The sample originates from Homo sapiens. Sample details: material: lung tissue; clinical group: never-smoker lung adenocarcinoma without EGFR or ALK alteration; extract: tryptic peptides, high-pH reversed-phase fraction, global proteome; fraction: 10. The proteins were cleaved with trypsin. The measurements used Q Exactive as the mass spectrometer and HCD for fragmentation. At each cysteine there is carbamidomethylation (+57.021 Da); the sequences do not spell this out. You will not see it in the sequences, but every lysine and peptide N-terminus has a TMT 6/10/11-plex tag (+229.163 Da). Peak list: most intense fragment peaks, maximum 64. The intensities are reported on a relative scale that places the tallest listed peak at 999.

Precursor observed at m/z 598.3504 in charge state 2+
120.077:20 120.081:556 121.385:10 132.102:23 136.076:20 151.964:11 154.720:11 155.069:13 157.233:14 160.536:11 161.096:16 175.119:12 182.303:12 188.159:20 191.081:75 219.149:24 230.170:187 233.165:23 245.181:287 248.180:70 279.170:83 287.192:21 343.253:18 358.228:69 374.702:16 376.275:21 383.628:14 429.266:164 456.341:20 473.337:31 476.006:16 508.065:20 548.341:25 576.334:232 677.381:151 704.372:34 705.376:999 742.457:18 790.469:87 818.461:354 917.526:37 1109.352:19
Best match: GAAFELVFI
Conf.: 99%
Modifications: only the fixed ones | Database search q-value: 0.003 | Precursor neutral mass: 1194.686 Da
Fragment assignments: 120.081 (immonium F), 132.102 (y1), 230.170 (tag ion), 279.170 (y2), 287.192 (b1), 358.228 (b2), 429.266 (b3), 548.341 (a4), 576.334 (b4), 677.381 (a5), 705.376 (b5), 790.469 (a6), 818.461 (b6), 917.526 (b7)